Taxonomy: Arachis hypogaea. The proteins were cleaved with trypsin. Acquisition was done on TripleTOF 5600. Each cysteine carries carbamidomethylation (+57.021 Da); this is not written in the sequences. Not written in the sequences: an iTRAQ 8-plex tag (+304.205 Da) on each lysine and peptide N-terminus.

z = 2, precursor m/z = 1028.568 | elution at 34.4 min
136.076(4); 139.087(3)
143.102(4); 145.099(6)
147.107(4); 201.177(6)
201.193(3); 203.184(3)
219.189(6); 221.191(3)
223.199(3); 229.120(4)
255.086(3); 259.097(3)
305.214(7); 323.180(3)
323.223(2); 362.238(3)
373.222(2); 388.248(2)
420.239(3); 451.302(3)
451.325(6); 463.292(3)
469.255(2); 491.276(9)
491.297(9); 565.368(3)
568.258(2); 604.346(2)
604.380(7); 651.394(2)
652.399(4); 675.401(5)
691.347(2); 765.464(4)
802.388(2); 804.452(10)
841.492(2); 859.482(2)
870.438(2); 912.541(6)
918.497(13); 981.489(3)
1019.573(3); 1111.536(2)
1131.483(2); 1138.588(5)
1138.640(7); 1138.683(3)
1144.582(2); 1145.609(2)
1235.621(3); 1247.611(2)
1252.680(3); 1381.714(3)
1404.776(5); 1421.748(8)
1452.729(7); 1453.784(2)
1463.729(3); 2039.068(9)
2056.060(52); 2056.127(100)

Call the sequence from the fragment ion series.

The precursor ion (m/z 1028.568, charge 2+) has a neutral mass of 2055.121 Da.

The y-ion series, read from the C-terminus, with a start of 19.018 (water plus a proton):
y1 451.325: +432.307 = K(+304.21)
y2 565.368: +114.043 = N
y3 652.399: +87.031 = S
y4 765.464: +113.065 = L/I
y5 912.541: +147.077 = F
y7 1138.640: +226.099 = a mass that would fit E + P
y8 1252.680: +114.040 = N
y9 1381.714: +129.034 = E
Beyond the last y ion, up to the whole peptide (MH+): 674.41 = an unread stretch

We read the b series from the N-terminus, starting from a proton (1.007):
b1 491.297: +490.290 = W with the terminal +304.21
b2 604.380: +113.083 = L/I
b3 675.401: +71.021 = A
b4 804.452: +129.051 = E
b5 918.497: +114.045 = N
b7 1144.582: +226.085 = a mass that would fit E + P

The steps fix WLAEN{226.085}FLSNK, where a mass stands for residues that they leave open. L = Leu or Ile.

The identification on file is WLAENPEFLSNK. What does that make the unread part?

PE accounts for the 226.085 gap (calc. 226.095).
Peptide mass: 2055.125 Da (calculated).

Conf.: 0.99
Marked peaks: 305.214 tag ion, 451.325 y1, 463.292 a1, 491.297 b1, 565.368 y2, 604.380 b2, 652.399 y3, 675.401 b3, 765.464 y4, 804.452 b4, 912.541 y5, 918.497 b5, 1019.573 parent-18(2+), 1138.640 y7, 1144.582 b7, 1252.680 y8, 1381.714 y9, 2056.127 parent